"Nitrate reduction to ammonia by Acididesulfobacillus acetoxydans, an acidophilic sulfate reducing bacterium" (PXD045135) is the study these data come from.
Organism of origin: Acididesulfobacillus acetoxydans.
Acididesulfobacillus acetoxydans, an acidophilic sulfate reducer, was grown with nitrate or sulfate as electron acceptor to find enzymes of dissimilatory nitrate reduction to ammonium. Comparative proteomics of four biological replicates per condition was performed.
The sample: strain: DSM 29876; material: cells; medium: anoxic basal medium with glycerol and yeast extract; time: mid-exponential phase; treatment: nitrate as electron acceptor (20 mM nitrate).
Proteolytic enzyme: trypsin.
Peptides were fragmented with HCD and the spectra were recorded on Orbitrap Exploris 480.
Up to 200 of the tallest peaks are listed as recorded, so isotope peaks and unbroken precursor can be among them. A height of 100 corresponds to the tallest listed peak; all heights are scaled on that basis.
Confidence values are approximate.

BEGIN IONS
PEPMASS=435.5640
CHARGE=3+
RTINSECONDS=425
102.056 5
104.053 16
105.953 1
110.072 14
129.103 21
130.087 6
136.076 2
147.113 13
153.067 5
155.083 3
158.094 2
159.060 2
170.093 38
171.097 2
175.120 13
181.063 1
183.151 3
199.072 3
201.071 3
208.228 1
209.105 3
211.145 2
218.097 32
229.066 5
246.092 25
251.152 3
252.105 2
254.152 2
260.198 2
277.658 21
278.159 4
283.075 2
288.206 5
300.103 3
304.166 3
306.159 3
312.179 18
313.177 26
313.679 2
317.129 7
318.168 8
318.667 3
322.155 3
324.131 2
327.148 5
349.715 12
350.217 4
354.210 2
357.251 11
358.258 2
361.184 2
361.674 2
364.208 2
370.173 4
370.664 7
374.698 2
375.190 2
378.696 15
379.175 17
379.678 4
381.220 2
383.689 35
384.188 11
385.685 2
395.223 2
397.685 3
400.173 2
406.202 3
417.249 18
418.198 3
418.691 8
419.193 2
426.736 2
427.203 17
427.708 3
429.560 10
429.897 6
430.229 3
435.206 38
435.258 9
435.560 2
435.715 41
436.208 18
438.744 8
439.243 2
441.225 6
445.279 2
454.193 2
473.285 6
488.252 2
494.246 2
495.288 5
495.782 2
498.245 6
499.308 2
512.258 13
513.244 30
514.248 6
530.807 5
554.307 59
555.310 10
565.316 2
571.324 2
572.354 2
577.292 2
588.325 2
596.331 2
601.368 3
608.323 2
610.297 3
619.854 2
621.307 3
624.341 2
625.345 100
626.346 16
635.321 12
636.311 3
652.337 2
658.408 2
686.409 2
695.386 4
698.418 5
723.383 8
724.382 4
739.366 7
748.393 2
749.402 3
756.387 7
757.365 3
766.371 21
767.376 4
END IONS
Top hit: EDALKLHADHR [probable]
Calculated monoisotopic mass: 1303.6633 Da
Error: +5.3 ppm
Explained intensity: 12%
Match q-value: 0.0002
Protein: Malate dehydrogenase (Oxaloacetate-decarboxylating) (DEACI_2825, A0A8S0XCG2)
Residues: 5-15
Species: Acididesulfobacillus acetoxydans
Neutral mass: 1303.670 Da
Order not shown by the fragments: L6-H7
What each peak is:
312.18 y2
427.20 y3
110.07 Imm-H
175.12 y1
429.56 prec-H2O^3
438.74 y7^2
498.25 y4
429.90 prec-H2O^3 isotope
495.29 y8^2
102.06 a1
530.81 y9^2
430.23 prec-H2O^3 2nd isotope
588.33 y10^2
439.24 y7^2 isotope
488.25 b9-H2O^2
374.70 y6^2
748.39 y6
158.09 y1-NH3
354.21 y9^3
Looks chimeric with: GNPGVAGAVK, charge 2, m/z 435.25; its peaks: y1 147.11, y5 445.28, y7 601.37, y8 698.42, b9 723.38